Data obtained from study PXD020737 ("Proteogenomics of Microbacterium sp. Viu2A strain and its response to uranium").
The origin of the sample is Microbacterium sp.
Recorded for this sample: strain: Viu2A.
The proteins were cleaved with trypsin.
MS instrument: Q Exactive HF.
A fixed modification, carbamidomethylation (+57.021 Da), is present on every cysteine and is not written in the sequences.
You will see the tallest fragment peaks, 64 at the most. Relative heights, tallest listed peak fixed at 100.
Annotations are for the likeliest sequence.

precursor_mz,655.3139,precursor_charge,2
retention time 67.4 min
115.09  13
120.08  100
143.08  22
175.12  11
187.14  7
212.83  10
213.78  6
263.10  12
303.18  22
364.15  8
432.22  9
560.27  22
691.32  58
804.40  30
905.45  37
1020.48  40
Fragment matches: 175.12 = y1 | 303.18 = y2 | 432.22 = y3 | 560.27 = y4 | 691.32 = y5 | 804.40 = y6 | 905.45 = y7 | 1020.48 = y8 | 143.08 = b2 | 115.09 = a2 | 263.10 = internal FD | 364.15 = internal FDT | 120.08 = immonium F
Putative peptide: AAFDTLMQEQR
Confidence: 0.99
Modifications: none
Chemical formula: C55H88N16O19S
Error: +0.0 ppm
Share of listed intensity explained: 94%
Bonds covered: 9 of 10
Residues whose order the peaks leave open: none